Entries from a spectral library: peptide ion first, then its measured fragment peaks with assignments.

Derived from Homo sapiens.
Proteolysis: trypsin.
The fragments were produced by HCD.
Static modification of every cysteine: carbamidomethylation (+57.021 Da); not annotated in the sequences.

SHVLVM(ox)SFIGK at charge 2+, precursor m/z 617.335
picco 110.071 int. 2099 Imm-H,
picco 120.081 int. 1537 Imm-F,
picco 129.102 int. 1005 y1-H2O,
picco 130.086 int. 520 y1-NH3,
picco 131.081 int. 314,
picco 136.075 int. 771,
picco 141.065 int. 463,
picco 147.112 int. 707 y1,
picco 158.092 int. 438,
picco 159.076 int. 374,
picco 166.061 int. 410,
picco 167.092 int. 576,
picco 173.128 int. 337,
picco 175.118 int. 1596,
picco 185.127 int. 383,
picco 186.123 int. 591 y2-H2O,
picco 195.087 int. 734,
picco 197.103 int. 1012 a2,
picco 199.180 int. 948,
picco 201.123 int. 798,
picco 204.134 int. 2250 y2,
picco 207.087 int. 466 b2-H2O,
picco 208.071 int. 1287,
picco 225.097 int. 10000 b2,
picco 227.175 int. 846,
picco 245.123 int. 478,
picco 256.092 int. 660,
picco 262.150 int. 4949,
picco 306.155 int. 491 b3-H2O,
picco 309.166 int. 350,
picco 317.217 int. 1067 y3,
picco 324.165 int. 4364 b3,
picco 356.155 int. 841,
picco 356.216 int. 381,
picco 374.166 int. 861,
picco 437.249 int. 1153 b4,
picco 464.285 int. 400 y4,
picco 536.317 int. 791 b5,
picco 551.317 int. 762 y5,
picco 585.335 int. 529 parent-CH4SO 2+,
picco 599.349 int. 825,
picco 600.333 int. 940,
picco 634.353 int. 848 y6-CH4SO,
picco 665.316 int. 381,
picco 683.354 int. 313 b6,
picco 698.351 int. 555 y6,
picco 733.422 int. 1051 y7-CH4SO,
picco 741.374 int. 379,
picco 752.373 int. 353 b7-H2O,
picco 770.383 int. 539 b7,
picco 780.345 int. 451,
picco 797.420 int. 833 y7,
picco 846.505 int. 2291 y8-CH4SO,
picco 895.529 int. 457,
picco 896.534 int. 1026,
picco 899.440 int. 466 b8-H2O,
picco 905.541 int. 703,
picco 910.503 int. 2219 y8,
picco 917.451 int. 444 b8,
picco 945.573 int. 2077 y9-CH4SO,
picco 969.539 int. 425,
picco 1009.570 int. 2092 y9,
picco 1051.494 int. 596,
picco 1152.538 int. 436
Estimated probability: 0.99

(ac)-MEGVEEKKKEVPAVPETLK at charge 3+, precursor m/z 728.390
picco 102.055 int. 1348 Imm-E,
picco 104.053 int. 1159 Imm-M,
picco 120.081 int. 1093,
picco 129.103 int. 2685 y1-H2O,
picco 130.087 int. 815 y1-NH3,
picco 136.076 int. 1880,
picco 146.064 int. 2021 a1,
picco 147.113 int. 1265 y1,
picco 169.097 int. 1019 int PA,
picco 174.059 int. 2231 b1,
picco 181.098 int. 1021,
picco 201.124 int. 749,
picco 260.140 int. 599,
picco 268.166 int. 592 int VPA,
picco 275.103 int. 568 a2,
picco 292.129 int. 1069,
picco 303.101 int. 986 b2,
picco 360.123 int. 3364 b3,
picco 361.244 int. 600 y3,
picco 421.172 int. 658,
picco 427.754 int. 4501 y8 2+,
picco 459.191 int. 1061 b4,
picco 551.284 int. 1090 b9 2+,
picco 578.303 int. 584,
picco 578.815 int. 962,
picco 587.341 int. 3545 y5,
picco 596.253 int. 759,
picco 605.857 int. 650 y11 2+,
picco 606.310 int. 546,
picco 606.805 int. 747 b10-H2O 2+,
picco 615.320 int. 627,
picco 615.807 int. 696 b10 2+,
picco 616.306 int. 1027 b10 2+ iso1,
picco 628.031 int. 962,
picco 651.344 int. 1503,
picco 656.337 int. 563 b11-H2O 2+,
picco 662.311 int. 597,
picco 665.341 int. 8953 b11 2+,
picco 670.707 int. 1298 y18 3+,
picco 720.855 int. 887,
picco 722.390 int. 710 parent-H2O 3+,
picco 722.660 int. 1155,
picco 733.952 int. 608 y13 2+,
picco 757.446 int. 1020 y7,
picco 759.374 int. 648,
picco 798.916 int. 1177 b14 2+,
picco 826.388 int. 1044,
picco 854.499 int. 10000 y8,
picco 862.997 int. 1016 y15 2+,
picco 863.497 int. 1368 y15 2+ iso1,
picco 871.493 int. 1341,
picco 887.433 int. 792,
picco 936.483 int. 851,
picco 939.464 int. 567,
picco 941.040 int. 1786 y17 2+,
picco 947.433 int. 966,
picco 953.569 int. 916 y9,
picco 1005.561 int. 1686 y18 2+,
picco 1027.579 int. 609,
picco 1040.517 int. 717,
picco 1082.611 int. 658 y10,
picco 1101.538 int. 915,
picco 1164.591 int. 1214,
picco 1329.675 int. 1152 b11
Estimated probability: 0.99

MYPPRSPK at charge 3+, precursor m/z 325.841
picco 103.039 int. 1826,
picco 103.076 int. 217,
picco 104.053 int. 3506 Imm-M,
picco 107.050 int. 202,
picco 110.072 int. 238,
picco 119.050 int. 153,
picco 121.065 int. 302,
picco 128.082 int. 374,
picco 129.103 int. 1619 y1-H2O,
picco 130.086 int. 181 y1-NH3,
picco 131.034 int. 851,
picco 131.071 int. 281,
picco 133.086 int. 2225,
picco 136.076 int. 3391 Imm-Y,
picco 146.060 int. 338,
picco 147.065 int. 281,
picco 147.113 int. 263 y1,
picco 148.076 int. 466,
picco 151.097 int. 263,
picco 163.097 int. 565,
picco 174.992 int. 344,
picco 175.060 int. 504,
picco 175.097 int. 308,
picco 175.119 int. 407,
picco 177.112 int. 521,
picco 191.091 int. 404,
picco 195.123 int. 168,
picco 207.113 int. 159,
picco 219.087 int. 362,
picco 219.113 int. 186,
picco 222.095 int. 2365,
picco 227.806 int. 207 y6 3+,
picco 233.129 int. 1000 int YP-CO,
picco 239.149 int. 316,
picco 244.165 int. 250 y2,
picco 254.161 int. 287 int PR,
picco 261.124 int. 342 int YP,
picco 267.116 int. 4585 a2,
picco 277.158 int. 1029,
picco 292.680 int. 999 y5 2+,
picco 295.111 int. 251 b2,
picco 297.155 int. 179,
picco 307.870 int. 195,
picco 309.840 int. 1556,
picco 332.201 int. 848 y6-H2O 2+,
picco 332.690 int. 338 y6-NH3 2+,
picco 341.206 int. 10000 y6 2+,
picco 342.677 int. 298,
picco 342.997 int. 316,
picco 344.977 int. 228,
picco 373.202 int. 551,
picco 374.709 int. 149,
picco 400.209 int. 151,
picco 422.738 int. 1014 y7 2+,
picco 427.730 int. 584,
picco 438.245 int. 165 int PPRS,
picco 454.733 int. 331,
picco 456.257 int. 630,
picco 487.300 int. 165 y4,
picco 553.309 int. 428,
picco 566.342 int. 558 y5-H2O,
picco 567.324 int. 407 y5-NH3,
picco 584.352 int. 6431 y5,
picco 681.405 int. 604 y6
Estimated probability: 0.99

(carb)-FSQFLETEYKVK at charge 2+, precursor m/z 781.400
picco 116.174 int. 378,
picco 119.413 int. 378,
picco 120.081 int. 10000 Imm-F,
picco 129.102 int. 7246 y1-H2O,
picco 130.086 int. 2024 y1-NH3,
picco 136.076 int. 2964 Imm-Y,
picco 147.112 int. 2649 y1,
picco 155.081 int. 505,
picco 163.086 int. 8970 a1,
picco 169.132 int. 468,
picco 172.070 int. 385,
picco 175.086 int. 2496,
picco 175.118 int. 1727,
picco 183.149 int. 550,
picco 191.081 int. 7368 b1,
picco 197.128 int. 429,
picco 198.086 int. 548 int SQ-H2O,
picco 213.086 int. 566 int ET-H2O,
picco 216.097 int. 4214 int SQ,
picco 226.118 int. 1664,
picco 231.096 int. 563 int ET,
picco 232.140 int. 444,
picco 233.164 int. 736,
picco 234.123 int. 495,
picco 235.108 int. 981,
picco 243.133 int. 688 int LE,
picco 246.181 int. 2639 y2,
picco 248.138 int. 484,
picco 260.106 int. 393 b2-H2O,
picco 270.168 int. 578,
picco 277.131 int. 1467,
picco 278.113 int. 1591 b2,
picco 284.123 int. 936,
picco 292.165 int. 2445 int YK,
picco 295.141 int. 603,
picco 306.609 int. 452,
picco 342.131 int. 566,
picco 345.156 int. 1686 int SQF-H2O,
picco 363.167 int. 2783 int SQF,
picco 363.608 int. 490,
picco 374.277 int. 2201 y3,
picco 374.326 int. 406,
picco 388.162 int. 1830 b3-H2O,
picco 389.151 int. 514 b3-NH3,
picco 406.173 int. 2325 b3,
picco 473.225 int. 536 int LETE,
picco 537.341 int. 2339 y4,
picco 537.766 int. 584,
picco 539.328 int. 596,
picco 553.238 int. 2302 b4,
picco 578.328 int. 756,
picco 666.392 int. 468 y5,
picco 702.386 int. 906,
picco 750.369 int. 615,
picco 766.447 int. 445,
picco 767.432 int. 2983 y6,
picco 845.409 int. 549,
picco 872.440 int. 576,
picco 878.452 int. 751 y7-H2O,
picco 896.468 int. 3696 y7,
picco 1009.547 int. 3689 y8,
picco 1156.633 int. 3059 y9,
picco 1267.677 int. 523 y10-NH3,
picco 1402.864 int. 546
Estimated probability: 0.99

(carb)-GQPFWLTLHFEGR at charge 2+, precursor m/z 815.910
picco 118.061 int. 1036,
picco 120.081 int. 8169 Imm-F,
picco 129.065 int. 657,
picco 136.076 int. 1434,
picco 137.116 int. 982,
picco 155.127 int. 589,
picco 159.092 int. 3218 Imm-W,
picco 169.060 int. 721,
picco 169.133 int. 1061,
picco 173.128 int. 2394,
picco 174.054 int. 791,
picco 175.118 int. 1118 y1,
picco 183.112 int. 1068,
picco 183.149 int. 4045,
picco 185.127 int. 679,
picco 186.087 int. 4551,
picco 191.081 int. 1058,
picco 197.129 int. 2223,
picco 201.124 int. 1096,
picco 211.144 int. 1096,
picco 214.155 int. 1211,
picco 217.133 int. 10000 int PF-CO,
picco 221.128 int. 624,
picco 224.138 int. 809,
picco 227.101 int. 633,
picco 227.175 int. 681,
picco 228.135 int. 739,
picco 229.093 int. 6074 b2,
picco 229.112 int. 604,
picco 232.140 int. 2949 y2,
picco 242.150 int. 1284,
picco 245.128 int. 9878 int PF,
picco 326.144 int. 2512 b3,
picco 342.180 int. 628,
picco 361.182 int. 897 y3,
picco 403.208 int. 779,
picco 411.693 int. 1388,
picco 417.158 int. 663,
picco 431.207 int. 5073 int PFW,
picco 464.260 int. 800,
picco 473.216 int. 2075 b4,
picco 499.643 int. 604,
picco 508.253 int. 2729 y4,
picco 509.263 int. 613,
picco 549.355 int. 666,
picco 576.242 int. 2671,
picco 627.330 int. 798,
picco 630.960 int. 706,
picco 645.310 int. 5913 y5,
picco 758.397 int. 3901 y6,
picco 802.338 int. 4666,
picco 813.379 int. 696,
picco 859.440 int. 8306 y7,
picco 878.486 int. 1066,
picco 879.487 int. 1128,
picco 972.517 int. 7817 y8,
picco 977.560 int. 3123,
picco 1012.478 int. 1420,
picco 1064.581 int. 863,
picco 1138.128 int. 870,
picco 1158.605 int. 4209 y9,
picco 1159.590 int. 2729,
picco 1305.664 int. 1146 y10,
picco 1402.720 int. 5605 y11
Estimated probability: 0.99